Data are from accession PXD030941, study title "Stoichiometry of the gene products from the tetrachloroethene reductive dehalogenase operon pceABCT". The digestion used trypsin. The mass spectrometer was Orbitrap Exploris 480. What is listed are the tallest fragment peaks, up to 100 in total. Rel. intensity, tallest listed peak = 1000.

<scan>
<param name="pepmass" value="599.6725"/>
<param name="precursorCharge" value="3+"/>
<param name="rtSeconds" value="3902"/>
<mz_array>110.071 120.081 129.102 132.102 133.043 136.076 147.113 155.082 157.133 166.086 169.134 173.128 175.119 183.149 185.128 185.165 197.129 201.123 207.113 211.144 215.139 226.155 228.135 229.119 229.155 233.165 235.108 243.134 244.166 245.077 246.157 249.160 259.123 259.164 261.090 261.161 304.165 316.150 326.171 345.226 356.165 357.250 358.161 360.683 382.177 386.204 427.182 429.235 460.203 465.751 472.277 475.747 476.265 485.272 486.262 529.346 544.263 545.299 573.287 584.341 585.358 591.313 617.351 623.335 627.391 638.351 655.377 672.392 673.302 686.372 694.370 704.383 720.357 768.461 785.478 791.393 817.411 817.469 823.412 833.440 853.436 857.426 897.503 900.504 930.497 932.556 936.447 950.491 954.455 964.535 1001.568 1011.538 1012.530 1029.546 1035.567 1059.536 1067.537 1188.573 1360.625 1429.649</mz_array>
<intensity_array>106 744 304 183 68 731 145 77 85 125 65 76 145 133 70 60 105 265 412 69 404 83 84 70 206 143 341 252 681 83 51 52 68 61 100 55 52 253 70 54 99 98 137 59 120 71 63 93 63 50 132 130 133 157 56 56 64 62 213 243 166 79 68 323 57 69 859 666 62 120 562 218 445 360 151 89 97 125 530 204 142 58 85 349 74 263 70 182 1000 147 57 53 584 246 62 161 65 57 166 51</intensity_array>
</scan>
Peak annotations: 129.102 -> y1-H2O, 147.113 -> y1, 226.155 -> y2-H2O, 244.166 -> y2, 316.150 -> DIS internal, 326.171 -> DIP internal, 357.250 -> y3, 358.161 -> IED internal, 386.204 -> b3, 429.235 -> DISL internal, 472.277 -> y4, 485.272 -> b4, 584.341 -> b5, 585.358 -> y5, 638.351 -> b6-NH3, 655.377 -> b6, 672.392 -> y6, 768.461 -> b7, 785.478 -> y7, 897.503 -> b8, 900.504 -> y8, 1011.538 -> y9-H2O, 1012.530 -> b9, 1029.546 -> y9
Interpretation: KEQVVAIEDISLDIPK 0.99
Mods: none
Formula: C80H137N19O27
Monoisotopic mass: 1795.9931 Da
Error: +1.4 ppm
Order taken from the database: K1-Q3
Probable second peptide in the scan: ELMEAFMVAR/2 at m/z 598.80, with 175.119 -> y1, 243.134 -> b2, 246.157 -> y2, 345.226 -> y3, 476.265 -> y4, 623.335 -> y5, 694.370 -> y6, 823.412 -> y7, 954.455 -> y8, 1067.537 -> y9